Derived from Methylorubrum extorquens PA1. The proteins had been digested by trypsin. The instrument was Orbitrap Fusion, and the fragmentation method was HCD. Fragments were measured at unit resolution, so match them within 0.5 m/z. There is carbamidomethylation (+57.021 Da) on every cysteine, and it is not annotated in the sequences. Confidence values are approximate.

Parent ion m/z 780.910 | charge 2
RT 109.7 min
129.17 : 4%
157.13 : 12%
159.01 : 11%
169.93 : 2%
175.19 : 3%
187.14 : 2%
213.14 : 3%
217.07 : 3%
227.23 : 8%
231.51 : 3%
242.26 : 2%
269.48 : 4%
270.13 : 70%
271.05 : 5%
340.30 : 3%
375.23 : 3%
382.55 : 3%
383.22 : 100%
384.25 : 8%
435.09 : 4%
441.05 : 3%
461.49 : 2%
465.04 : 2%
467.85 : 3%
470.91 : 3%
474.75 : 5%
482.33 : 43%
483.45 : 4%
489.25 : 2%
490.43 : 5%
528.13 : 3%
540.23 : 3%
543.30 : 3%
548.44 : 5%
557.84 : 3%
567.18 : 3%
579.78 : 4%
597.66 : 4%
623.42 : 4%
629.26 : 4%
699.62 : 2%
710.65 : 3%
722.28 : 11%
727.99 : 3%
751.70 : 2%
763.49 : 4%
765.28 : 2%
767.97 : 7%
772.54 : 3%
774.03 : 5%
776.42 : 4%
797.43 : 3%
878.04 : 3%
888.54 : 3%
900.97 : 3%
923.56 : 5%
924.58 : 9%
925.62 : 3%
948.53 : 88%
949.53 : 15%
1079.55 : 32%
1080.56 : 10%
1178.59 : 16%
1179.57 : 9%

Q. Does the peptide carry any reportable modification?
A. Yes (carbamylation on the N-terminus).

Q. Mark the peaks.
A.
y1 +R	175.19
y4 +SVE	490.43
y6 +TM	722.28
y8 +PE	948.53
y9 +M	1079.55
y10 +V	1178.59
b1 +[Carbamyl]-L	157.13
b2 +I	270.13
b3 +L	383.22
b4 +V	482.33
b6 +MP	710.65
a1	129.17
a2	242.26
b3 isotope	384.25
b4 isotope	483.45
y8 isotope	949.53
y9 isotope	1080.56
y10 isotope	1179.57

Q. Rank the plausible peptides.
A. [Carbamyl]-LILVMPETMSVER
Conf.: probable, 90%

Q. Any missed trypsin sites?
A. Count: 0.

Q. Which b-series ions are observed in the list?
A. b1, b2, b3, b4 and b6.

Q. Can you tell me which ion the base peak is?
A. The annotation at m/z 383.22 is b3, which stands for the first 3 residues (LIL), charge 1+.